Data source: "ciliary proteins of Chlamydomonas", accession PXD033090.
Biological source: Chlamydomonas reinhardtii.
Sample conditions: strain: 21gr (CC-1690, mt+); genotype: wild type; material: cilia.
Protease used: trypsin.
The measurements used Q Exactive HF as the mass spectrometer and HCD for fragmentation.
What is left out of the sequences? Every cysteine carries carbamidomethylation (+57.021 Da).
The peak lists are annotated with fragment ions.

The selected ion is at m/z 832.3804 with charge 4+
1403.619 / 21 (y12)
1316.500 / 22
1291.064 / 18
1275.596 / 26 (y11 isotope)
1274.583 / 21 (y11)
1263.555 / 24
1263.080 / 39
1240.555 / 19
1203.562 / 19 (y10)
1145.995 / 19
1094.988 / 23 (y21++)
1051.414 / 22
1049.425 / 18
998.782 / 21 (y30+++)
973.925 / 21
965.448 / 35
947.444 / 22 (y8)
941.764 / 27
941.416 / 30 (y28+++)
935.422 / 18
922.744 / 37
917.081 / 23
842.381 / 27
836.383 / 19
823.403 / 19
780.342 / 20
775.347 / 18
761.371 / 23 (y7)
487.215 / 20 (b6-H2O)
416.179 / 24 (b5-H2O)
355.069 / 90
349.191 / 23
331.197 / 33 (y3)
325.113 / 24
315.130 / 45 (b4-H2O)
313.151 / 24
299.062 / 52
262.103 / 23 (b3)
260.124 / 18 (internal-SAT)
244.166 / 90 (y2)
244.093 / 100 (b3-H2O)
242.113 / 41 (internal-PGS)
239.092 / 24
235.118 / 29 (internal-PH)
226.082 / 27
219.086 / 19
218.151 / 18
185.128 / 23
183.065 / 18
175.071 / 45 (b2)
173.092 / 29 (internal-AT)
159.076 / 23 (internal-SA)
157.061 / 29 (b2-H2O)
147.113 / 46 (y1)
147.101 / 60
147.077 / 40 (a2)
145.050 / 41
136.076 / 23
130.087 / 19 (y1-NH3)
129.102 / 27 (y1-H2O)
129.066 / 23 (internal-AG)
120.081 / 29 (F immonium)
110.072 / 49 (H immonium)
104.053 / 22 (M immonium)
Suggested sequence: SSSATAGPGSPHTATAGGGSFHEAQQWNANMSPK
How sure: fairly high, 90%
Molecular formula: C139H208N44O50S | Mass error: +3.6 ppm | Backbone bonds with an ion: 13 of 33 | Organism: Chlamydomonas reinhardtii | Precursor neutral mass: 3325.492 Da